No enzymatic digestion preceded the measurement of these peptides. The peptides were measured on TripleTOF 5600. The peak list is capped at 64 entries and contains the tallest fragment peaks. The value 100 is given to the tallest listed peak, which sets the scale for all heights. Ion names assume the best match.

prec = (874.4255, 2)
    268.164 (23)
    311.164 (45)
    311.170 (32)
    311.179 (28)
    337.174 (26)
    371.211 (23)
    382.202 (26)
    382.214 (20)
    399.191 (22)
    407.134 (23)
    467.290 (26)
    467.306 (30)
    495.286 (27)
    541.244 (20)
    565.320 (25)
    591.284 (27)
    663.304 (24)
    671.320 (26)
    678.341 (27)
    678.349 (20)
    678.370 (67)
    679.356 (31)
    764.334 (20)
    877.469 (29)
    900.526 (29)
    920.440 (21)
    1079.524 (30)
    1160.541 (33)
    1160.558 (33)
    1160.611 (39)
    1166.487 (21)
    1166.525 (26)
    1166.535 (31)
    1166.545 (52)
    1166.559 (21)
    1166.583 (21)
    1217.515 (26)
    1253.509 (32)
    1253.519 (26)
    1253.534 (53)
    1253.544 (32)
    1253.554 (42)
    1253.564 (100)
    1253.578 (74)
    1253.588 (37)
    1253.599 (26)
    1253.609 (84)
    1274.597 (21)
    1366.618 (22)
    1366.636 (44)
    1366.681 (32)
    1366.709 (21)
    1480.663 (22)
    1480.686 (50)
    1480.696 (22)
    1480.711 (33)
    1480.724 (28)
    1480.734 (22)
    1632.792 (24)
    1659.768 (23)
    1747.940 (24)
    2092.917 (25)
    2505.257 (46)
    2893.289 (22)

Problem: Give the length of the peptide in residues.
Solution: Peptide length = 17 residues.

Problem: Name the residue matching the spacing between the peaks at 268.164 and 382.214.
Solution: The gap is 114.050, which matches asparagine (N), residue mass 114.043.

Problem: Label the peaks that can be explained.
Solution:
663.304: y6
764.334: y7
1079.524: y10
1166.525: y11
1253.564: y12
1366.636: y13
1480.686: y14
268.164: b3
382.214: b4
495.286: b5
1659.768: y16-NH3
467.290: a5
311.170: internal PVN

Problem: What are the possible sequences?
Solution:
#1 APVNISSSDLTGRQDTS - 0.99